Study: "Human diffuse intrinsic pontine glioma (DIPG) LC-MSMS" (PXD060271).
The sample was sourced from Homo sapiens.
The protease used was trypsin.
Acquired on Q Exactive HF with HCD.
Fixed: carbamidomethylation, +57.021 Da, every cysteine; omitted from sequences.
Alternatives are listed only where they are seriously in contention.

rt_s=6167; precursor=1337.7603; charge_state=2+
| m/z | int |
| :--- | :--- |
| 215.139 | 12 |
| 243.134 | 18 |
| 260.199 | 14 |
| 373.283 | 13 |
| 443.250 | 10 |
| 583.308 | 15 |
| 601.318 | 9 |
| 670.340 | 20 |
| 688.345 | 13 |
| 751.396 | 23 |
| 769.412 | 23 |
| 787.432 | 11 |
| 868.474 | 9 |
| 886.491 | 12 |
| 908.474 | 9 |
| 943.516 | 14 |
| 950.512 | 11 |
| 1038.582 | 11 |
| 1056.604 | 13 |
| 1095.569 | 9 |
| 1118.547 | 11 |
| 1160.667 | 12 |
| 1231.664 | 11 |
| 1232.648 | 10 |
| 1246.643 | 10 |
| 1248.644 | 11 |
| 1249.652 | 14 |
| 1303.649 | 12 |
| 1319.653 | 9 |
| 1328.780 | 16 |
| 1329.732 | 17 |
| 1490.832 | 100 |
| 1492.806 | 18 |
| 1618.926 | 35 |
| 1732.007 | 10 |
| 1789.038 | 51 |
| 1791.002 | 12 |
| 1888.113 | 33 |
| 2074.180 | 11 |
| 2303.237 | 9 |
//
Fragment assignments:
ion	m/z
a2	215.139
b2	243.134
y2	260.199
y3	373.283
b4	443.250
b6-H2O	583.308
b6	601.318
b7-H2O	670.340
b7	688.345
b8-H2O	769.412
b8	787.432
b9-H2O	868.474
b9	886.491
b10	943.516
b18++	950.512
b11-H2O	1038.582
b11	1056.604
y12	1490.832
y13	1618.926
y14	1732.007
y15	1789.038
y16	1888.113
y18	2074.180
Leading candidate: EIISSASVVGLKPYVENIW(diox)ALLLK
Est. probability: 0.80